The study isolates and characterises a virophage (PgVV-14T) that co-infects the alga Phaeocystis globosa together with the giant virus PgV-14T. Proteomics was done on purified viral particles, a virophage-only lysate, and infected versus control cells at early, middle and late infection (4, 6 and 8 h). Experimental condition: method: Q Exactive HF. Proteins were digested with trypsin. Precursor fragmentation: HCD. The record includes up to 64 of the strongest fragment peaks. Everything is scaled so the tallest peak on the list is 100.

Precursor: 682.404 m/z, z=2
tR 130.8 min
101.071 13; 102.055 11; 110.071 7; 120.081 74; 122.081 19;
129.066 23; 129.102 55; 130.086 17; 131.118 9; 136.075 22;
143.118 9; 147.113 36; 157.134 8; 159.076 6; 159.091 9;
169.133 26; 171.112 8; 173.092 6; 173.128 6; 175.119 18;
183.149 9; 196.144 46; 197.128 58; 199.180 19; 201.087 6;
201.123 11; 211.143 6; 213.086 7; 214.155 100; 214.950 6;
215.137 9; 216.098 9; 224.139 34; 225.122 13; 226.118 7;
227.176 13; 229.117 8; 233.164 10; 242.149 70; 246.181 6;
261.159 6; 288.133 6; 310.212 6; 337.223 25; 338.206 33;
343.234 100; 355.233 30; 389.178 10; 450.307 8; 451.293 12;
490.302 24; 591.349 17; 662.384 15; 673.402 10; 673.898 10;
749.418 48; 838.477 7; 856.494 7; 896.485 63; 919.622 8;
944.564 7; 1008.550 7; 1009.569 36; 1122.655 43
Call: QILLFSATFPVK
Confidence: confident
Runners-up: nothing close
Mods: none; Molecular formula: C67H106N14O16; Theoretical neutral mass: 1362.7911 Da; Explained intensity: 76%; Bond coverage: 10 of 11; Order taken from the database: Q1-I2
Matched peaks: 214.155 (a2+) | 343.234 (y3+) | 120.081 (Imm-F) | 242.149 (b2+) | 896.485 (y8+) | 197.128 (PV internal) | 129.102 (y1-H2O+) | 749.418 (y7+) | 1122.655 (y10+) | 1009.569 (y9+) | 147.113 (y1+) | 224.139 (b2-H2O+) | 338.206 (b3-NH3+) | 355.233 (b3+) | 169.133 (PV-CO internal) | 337.223 (b3-H2O+) | 490.302 (y4+) | 199.180 (IL-CO internal) | 130.086 (y1-NH3+) | 591.349 (y5+) | 662.384 (y6+) | 101.071 (a1+) | 225.122 (b2-NH3+) | 227.176 (IL internal) | 451.293 (b4-NH3+) | 233.164 (LF-CO internal) | 673.898 (parent-H2O++ iso1) | 673.402 (parent-H2O++) | 450.307 (b4-H2O+) | 856.494 (b8-H2O+) | 261.159 (LF internal) | 173.092 (AT internal) | 159.076 (SA internal) | 246.181 (y2+)